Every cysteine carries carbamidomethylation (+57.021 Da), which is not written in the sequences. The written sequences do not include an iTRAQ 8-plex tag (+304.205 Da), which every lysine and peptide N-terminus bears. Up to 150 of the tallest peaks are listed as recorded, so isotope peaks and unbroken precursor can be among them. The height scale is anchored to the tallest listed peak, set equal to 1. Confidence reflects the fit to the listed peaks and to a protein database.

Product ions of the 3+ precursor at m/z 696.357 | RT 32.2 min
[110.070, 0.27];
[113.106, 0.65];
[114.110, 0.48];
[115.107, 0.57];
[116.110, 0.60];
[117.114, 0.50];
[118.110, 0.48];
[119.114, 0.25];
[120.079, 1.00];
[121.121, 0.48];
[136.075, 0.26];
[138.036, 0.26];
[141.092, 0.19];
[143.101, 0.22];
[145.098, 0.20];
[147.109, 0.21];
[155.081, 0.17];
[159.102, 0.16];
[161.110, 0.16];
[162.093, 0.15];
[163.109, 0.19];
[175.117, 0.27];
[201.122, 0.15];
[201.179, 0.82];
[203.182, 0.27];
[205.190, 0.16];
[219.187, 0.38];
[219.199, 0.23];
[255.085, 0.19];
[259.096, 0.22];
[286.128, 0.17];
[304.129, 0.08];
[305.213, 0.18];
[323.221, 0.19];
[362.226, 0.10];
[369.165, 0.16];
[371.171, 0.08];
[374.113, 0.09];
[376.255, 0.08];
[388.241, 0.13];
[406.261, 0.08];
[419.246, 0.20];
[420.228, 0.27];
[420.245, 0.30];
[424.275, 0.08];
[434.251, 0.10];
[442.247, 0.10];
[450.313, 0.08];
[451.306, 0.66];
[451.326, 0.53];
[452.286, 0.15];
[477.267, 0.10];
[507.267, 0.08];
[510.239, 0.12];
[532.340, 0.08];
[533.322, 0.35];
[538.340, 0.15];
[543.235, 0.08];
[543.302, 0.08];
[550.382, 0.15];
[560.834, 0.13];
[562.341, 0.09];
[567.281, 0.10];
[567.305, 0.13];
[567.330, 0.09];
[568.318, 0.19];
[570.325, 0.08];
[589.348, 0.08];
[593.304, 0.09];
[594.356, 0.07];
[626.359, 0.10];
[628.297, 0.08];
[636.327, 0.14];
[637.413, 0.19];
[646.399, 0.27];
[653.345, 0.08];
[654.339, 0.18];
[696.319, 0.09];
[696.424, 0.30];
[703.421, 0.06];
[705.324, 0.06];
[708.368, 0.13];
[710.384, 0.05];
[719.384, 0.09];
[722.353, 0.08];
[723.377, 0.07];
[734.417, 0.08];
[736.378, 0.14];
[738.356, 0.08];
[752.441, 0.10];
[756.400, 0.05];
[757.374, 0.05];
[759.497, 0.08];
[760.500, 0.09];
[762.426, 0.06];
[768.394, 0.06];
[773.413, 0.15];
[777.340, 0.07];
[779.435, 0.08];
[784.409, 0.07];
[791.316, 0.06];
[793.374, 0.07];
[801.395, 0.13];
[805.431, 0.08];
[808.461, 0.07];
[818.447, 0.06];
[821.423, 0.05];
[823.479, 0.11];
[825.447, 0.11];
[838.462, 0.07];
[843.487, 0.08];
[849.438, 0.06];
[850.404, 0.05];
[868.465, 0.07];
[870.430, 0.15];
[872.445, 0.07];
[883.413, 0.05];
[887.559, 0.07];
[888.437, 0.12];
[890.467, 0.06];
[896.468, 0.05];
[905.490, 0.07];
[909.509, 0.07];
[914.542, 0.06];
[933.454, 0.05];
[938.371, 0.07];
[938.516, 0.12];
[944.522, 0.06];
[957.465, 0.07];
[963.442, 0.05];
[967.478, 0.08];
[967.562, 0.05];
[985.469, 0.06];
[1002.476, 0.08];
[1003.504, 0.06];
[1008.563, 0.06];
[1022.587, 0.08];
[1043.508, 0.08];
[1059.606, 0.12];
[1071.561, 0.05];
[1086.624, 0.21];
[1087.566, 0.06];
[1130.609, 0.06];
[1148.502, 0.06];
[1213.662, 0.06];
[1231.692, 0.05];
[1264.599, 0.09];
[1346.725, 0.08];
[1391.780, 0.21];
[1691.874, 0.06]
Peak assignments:
ion	m/z
y1+	451.33
y2+	550.38
y3+	637.41
y4+	752.44
y5+	823.48
y6+	938.52
y7++	543.30
b1+	452.29
b2+	567.31
b3+	654.34
b4+	801.40
b5+	888.44
b6+	1002.48
b8+	1264.60
y10-H2O++	708.37
b3-H2O+	636.33
b5-H2O+	870.43
b6-NH3+	985.47
a4+	773.41
tag ion	305.21
tag reporter	113.11
tag reporter	114.11
tag reporter	115.11
tag reporter	116.11
tag reporter	117.11
tag reporter	118.11
tag reporter	119.11
tag reporter	121.12
Hits:
  FDSFSNFDADSVK (confidence 0.99)
Mods: only the fixed ones
Neutral mass: 2086.049 Da

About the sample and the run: The origin of the sample is Arachis hypogaea. The peptides result from digestion with trypsin. Spectra from TripleTOF 5600.